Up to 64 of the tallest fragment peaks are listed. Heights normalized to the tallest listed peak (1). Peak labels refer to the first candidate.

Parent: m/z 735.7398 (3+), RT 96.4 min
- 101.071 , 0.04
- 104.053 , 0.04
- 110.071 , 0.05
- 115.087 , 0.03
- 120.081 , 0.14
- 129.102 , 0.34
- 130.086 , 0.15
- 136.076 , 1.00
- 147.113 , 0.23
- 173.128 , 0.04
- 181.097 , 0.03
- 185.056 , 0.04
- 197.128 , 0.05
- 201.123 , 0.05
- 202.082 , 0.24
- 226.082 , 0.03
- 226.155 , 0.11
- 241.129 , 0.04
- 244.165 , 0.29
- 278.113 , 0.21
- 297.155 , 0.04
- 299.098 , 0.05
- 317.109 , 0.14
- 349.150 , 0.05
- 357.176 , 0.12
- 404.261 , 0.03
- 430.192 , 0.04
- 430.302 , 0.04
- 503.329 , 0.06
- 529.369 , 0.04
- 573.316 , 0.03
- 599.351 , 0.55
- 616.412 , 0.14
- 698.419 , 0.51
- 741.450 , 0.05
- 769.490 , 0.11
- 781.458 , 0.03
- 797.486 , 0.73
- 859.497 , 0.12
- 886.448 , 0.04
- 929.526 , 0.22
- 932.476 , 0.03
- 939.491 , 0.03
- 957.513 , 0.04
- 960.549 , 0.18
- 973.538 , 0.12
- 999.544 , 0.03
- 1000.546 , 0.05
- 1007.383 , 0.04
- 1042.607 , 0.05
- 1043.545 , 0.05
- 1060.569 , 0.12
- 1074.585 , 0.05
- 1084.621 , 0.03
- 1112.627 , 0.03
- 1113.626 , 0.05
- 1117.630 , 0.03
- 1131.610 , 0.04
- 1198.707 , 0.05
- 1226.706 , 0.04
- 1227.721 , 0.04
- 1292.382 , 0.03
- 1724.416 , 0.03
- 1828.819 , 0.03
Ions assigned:
- y1-18, 129.102
- y1-17, 130.086
- immonium Y, 136.076
- y1, 147.113
- internal SN, 202.082
- b2-17, 241.129
- internal YN, 278.113
- internal YNA, 349.150
- internal NEL, 357.176
- y3, 404.261
- y4, 503.329
- b10^2, 573.316
- b5, 599.351
- y5, 616.412
- b6, 698.419
- a7, 769.490
- b7, 797.486
- y7, 859.497
- b8, 960.549
- y8, 973.538
- y9-17, 1043.545
- y9, 1060.569
- b9, 1074.585
- y10, 1131.610
Possible peptides:
1. TRIIDVVYNASNNELVRTK - secure, 99%
Mods: none
Formula: C95H161N29O31
Monoisotopic mass: 2204.1913 Da
Organism: Mus musculus
Measured neutral mass: 2204.198 Da
Residues whose order the peaks leave open: T1-D5, N13-E14, R17-T18

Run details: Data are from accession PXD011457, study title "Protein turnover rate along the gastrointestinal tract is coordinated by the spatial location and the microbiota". Sample source (organism): Mus musculus. The sample: fraction: SAX fraction pH 11. The digesting enzyme was trypsin. For these spectra the fragmentation method was HCD.